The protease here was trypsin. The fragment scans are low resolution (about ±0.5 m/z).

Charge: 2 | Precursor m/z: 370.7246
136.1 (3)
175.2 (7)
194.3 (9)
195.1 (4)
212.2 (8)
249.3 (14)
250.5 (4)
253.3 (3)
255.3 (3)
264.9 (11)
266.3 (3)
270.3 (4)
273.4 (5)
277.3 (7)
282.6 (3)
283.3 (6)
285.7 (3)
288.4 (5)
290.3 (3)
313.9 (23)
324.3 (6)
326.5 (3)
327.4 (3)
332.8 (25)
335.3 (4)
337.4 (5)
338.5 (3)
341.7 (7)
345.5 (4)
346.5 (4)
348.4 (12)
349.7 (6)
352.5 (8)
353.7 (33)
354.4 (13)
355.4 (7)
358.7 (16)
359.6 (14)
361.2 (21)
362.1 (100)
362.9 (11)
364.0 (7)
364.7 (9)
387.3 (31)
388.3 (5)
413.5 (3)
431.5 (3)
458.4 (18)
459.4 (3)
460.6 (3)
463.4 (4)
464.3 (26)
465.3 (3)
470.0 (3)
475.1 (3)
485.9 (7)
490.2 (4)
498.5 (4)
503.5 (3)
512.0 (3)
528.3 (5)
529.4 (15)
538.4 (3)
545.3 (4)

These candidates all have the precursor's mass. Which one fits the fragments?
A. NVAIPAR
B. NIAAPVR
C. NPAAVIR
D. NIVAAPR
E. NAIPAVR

Selected: C, NPAAVIR.

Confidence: 0.99
Annotated peaks: y1 175.2, y2 288.4, y3 387.3, y4 458.4, y5 529.4, y6(2+) 313.9, b2 212.2, b3 283.3, b4 354.4, b2-H2O 194.3, precursor-H2O(2+) 362.1, y3 13C 388.3, y4 13C 459.4